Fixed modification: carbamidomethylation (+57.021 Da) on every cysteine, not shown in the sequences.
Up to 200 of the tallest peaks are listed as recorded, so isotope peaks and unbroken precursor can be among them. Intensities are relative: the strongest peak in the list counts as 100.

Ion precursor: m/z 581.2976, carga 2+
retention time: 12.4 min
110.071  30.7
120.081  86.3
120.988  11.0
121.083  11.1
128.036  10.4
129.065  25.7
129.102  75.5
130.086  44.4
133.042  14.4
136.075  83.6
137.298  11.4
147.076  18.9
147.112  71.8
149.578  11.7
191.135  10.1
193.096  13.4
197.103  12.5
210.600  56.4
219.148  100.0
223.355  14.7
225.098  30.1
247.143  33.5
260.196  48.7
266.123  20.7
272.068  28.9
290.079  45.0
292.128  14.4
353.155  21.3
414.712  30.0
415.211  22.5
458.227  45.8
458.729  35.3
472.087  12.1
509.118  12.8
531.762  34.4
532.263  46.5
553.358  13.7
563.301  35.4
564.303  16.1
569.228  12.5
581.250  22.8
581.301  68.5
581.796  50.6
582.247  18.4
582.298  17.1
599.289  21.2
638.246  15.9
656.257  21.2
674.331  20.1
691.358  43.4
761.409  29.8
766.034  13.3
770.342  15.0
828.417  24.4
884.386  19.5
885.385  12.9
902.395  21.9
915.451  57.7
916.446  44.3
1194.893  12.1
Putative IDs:
  VFSHQSSELK (confidence 99%)
Molecular formula: C51H80N14O17
Calculated mass: 1160.5826 Da
Precursor mass error: -1.7 ppm
Matched intensity: 59%
Bond coverage: 7 of 9
Source protein: S-formylglutathione hydrolase (LOC116303122, A0A6P8IPS6)
Stretches of unproven order: S6-E8
Peak identities: 110.071 = imm H; 120.081 = imm F; 121.083 = imm F iso1; 129.102 = y1-H2O; 130.086 = y1-NH3; 147.112 = y1; 197.103 = internal-SH-CO; 219.148 = a2; 225.098 = internal-SH; 247.143 = b2; 260.196 = y2; 266.123 = internal-HQ; 353.155 = internal-SHQ; 414.712 = y7²⁺; 415.211 = y7²⁺ iso1; 458.227 = y8²⁺; 458.729 = y8²⁺ iso1; 531.762 = y9²⁺; 563.301 = y5; 564.303 = y5 iso1; 599.289 = b5; 674.331 = y6-NH3; 691.358 = y6; 828.417 = y7; 884.386 = b8-H2O; 885.385 = b8-H2O iso1; 902.395 = b8; 915.451 = y8; 916.446 = y8 iso1

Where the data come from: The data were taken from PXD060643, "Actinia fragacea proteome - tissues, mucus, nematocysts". Sample source (organism): Actinia fragacea. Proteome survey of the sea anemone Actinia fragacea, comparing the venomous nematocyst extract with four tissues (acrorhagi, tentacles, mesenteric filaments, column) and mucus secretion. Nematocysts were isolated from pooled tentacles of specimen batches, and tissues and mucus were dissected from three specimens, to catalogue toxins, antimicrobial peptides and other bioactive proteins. Proteins were subjected to digestion with trypsin. Analysis was carried out on Q Exactive HF.